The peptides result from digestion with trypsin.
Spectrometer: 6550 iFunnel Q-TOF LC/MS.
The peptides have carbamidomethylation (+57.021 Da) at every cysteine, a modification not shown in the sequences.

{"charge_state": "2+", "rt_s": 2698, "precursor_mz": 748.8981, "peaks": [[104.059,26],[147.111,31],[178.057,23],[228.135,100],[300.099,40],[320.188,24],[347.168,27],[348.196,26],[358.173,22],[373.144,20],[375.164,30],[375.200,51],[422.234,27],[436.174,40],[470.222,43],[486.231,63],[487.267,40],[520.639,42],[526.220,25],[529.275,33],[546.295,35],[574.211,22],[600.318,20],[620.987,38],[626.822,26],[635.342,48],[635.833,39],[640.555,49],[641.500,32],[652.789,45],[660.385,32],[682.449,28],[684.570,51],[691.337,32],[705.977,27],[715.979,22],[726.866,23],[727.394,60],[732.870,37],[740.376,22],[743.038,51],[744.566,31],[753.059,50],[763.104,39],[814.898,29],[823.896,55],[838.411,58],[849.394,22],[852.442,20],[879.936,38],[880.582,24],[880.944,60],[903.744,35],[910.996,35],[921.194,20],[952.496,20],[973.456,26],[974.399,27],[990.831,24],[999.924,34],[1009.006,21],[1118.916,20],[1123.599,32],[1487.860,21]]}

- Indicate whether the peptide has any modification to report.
  Yes. Modification list: carbamylation on K4.

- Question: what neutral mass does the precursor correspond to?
  The value is 1495.782 Da, the product of (m/z − 1.00728) and 2.

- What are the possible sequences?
  1. NLFK[+43.0058]IFCLDGVK, highly likely, 90%

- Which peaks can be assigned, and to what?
  y1+ 147.111, y6+ 691.337, y7+ 838.411, y10++ 635.342, b2+ 228.135, b3+ 375.200, b4+ 546.295, y10-NH3++ 626.822, b3-NH3+ 358.173, b4-NH3+ 529.275, prec-NH3++ 740.376

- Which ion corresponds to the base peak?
  The signal at m/z 228.135 is annotated b2+: the first 2 residues (NL), charge 1+.

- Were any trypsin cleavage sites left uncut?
  No, none.

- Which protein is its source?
  Nicotinamide N-methyltransferase (NNMT, P40261), residues 44 to 55.

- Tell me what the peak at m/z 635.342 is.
  The identity of the m/z 635.342 peak is y10++: the last 10 residues (FKIFCLDGVK), charge 2+.